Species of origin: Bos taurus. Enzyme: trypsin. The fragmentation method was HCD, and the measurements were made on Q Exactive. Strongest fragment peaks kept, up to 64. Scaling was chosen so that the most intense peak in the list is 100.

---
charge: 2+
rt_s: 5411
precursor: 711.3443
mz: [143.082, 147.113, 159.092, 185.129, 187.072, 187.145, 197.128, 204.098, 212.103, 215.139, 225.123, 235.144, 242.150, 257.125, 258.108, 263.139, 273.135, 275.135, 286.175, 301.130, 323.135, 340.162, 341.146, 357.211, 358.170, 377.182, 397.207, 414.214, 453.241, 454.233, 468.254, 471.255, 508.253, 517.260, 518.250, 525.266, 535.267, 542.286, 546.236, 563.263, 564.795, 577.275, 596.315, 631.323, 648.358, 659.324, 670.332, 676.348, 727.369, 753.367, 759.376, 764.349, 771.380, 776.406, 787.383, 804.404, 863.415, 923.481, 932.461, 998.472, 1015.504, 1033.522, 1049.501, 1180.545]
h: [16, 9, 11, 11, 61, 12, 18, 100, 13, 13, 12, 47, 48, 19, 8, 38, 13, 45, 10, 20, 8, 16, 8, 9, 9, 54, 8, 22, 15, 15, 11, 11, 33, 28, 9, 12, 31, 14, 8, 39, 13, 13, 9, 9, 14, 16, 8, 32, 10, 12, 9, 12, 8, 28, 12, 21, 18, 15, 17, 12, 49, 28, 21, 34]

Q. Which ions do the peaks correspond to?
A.
147.113: y1
159.092: W immonium
225.123: b2-NH3
242.150: b2
764.349: y6
787.383: b6
863.415: y7
998.472: b8-NH3
1015.504: b8
1049.501: y8
1180.545: y9

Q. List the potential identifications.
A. LQMWVEEVMEK (0.99)

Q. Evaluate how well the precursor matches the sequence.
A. Error +0.7 ppm vs. calculated m/z 711.3438.